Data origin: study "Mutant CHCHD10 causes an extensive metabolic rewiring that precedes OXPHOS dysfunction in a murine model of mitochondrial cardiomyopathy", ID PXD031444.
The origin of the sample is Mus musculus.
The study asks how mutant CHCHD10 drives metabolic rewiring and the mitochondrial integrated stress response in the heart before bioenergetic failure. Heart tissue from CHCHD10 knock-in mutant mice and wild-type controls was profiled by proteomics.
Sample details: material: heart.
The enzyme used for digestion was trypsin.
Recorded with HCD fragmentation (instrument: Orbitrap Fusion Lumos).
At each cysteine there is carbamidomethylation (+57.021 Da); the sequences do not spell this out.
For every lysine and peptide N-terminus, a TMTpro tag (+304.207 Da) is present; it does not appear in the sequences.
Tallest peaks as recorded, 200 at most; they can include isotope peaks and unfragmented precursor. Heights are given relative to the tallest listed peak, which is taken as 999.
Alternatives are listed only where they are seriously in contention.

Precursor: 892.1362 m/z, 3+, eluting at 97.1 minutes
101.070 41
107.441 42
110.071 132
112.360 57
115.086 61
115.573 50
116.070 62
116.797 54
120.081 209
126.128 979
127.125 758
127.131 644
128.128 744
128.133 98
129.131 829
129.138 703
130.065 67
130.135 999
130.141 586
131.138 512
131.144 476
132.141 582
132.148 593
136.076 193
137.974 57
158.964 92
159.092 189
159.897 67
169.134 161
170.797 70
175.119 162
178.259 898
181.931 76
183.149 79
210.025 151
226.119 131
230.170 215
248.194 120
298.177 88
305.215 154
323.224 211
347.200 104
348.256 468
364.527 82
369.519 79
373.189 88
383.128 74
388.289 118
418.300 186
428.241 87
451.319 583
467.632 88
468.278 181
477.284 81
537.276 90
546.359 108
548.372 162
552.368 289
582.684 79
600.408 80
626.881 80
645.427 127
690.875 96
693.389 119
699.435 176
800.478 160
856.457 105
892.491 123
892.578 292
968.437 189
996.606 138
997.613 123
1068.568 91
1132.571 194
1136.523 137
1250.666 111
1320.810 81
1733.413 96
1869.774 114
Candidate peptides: {"IQM(+15.99)YFEWSDGTPVTFTK": "90%"}
Molecular formula: C112[13C]14H186N22[15N]4O35S
Calculated mass: 2673.3646 Da
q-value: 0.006
Protein's organism: Mus musculus
Neutral mass: 2673.387 Da
Residues whose order the peaks leave open: F5-E6, W7-T11, P12-V13
Assignments:
- Q immonium, 101.07
- F immonium, 120.08
- reporter, 126.13
- reporter, 127.13
- reporter, 127.13
- reporter, 128.13
- reporter, 128.13
- reporter, 129.13
- reporter, 129.14
- reporter, 130.14
- reporter, 130.14
- reporter, 131.14
- reporter, 131.14
- reporter, 132.14
- reporter, 132.15
- Y immonium, 136.08
- W immonium, 159.09
- TPV internal, 298.18
- tag ion, 305.22
- b1, 418.30
- y1, 451.32
- b2, 546.36
- y2, 552.37
- b3, 693.39
- y3, 699.44
- y4, 800.48
- b4, 856.46
- y6, 996.61
- y6 M+1, 997.61
- b6-CH4SO, 1068.57
- b6, 1132.57